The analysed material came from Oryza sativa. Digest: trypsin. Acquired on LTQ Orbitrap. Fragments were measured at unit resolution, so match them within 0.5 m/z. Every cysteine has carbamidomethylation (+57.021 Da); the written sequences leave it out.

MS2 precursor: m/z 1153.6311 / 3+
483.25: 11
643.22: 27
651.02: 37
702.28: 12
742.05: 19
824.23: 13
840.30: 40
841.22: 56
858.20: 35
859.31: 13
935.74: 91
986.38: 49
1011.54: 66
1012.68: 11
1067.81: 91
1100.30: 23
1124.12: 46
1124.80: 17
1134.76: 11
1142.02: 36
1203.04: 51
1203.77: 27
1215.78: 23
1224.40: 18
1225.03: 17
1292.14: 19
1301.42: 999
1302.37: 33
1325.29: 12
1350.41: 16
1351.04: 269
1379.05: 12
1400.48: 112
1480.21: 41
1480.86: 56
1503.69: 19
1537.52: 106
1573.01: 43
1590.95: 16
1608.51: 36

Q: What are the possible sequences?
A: QDAANCVVPVSAIYTPLRPNPAIPVLPYGPLR 99%

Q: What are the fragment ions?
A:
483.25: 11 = ?
643.22: 27 = b_6-NH3
651.02: 37 = ?
702.28: 12 = ?
742.05: 19 = ?
824.23: 13 = ?
840.30: 40 = b_8-H2O
841.22: 56 = b_8-NH3
858.20: 35 = b_8
859.31: 13 = b_8 isotope
935.74: 91 = y_17 2+
986.38: 49 = y_18 2+
1011.54: 66 = y_9
1012.68: 11 = y_9 isotope
1067.81: 91 = y_19 2+
1100.30: 23 = ?
1124.12: 46 = ?
1124.80: 17 = ?
1134.76: 11 = ?
1142.02: 36 = ?
1203.04: 51 = y_22 2+
1203.77: 27 = ?
1215.78: 23 = b_23-H2O 2+
1224.40: 18 = ?
1225.03: 17 = ?
1292.14: 19 = ?
1301.42: 999 = y_24 2+
1302.37: 33 = ?
1325.29: 12 = ?
1350.41: 16 = ?
1351.04: 269 = y_25 2+
1379.05: 12 = ?
1400.48: 112 = y_26 2+
1480.21: 41 = y_27 2+
1480.86: 56 = ?
1503.69: 19 = ?
1537.52: 106 = y_28 2+
1573.01: 43 = y_29 2+
1590.95: 16 = ?
1608.51: 36 = y_30 2+

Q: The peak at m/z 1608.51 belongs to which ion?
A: m/z 1608.51 is labelled y_30 2+, which refers to the last 30 residues (AANCVVPVSAIYTPLRPNPAIPVLPYGPLR), charge 2+.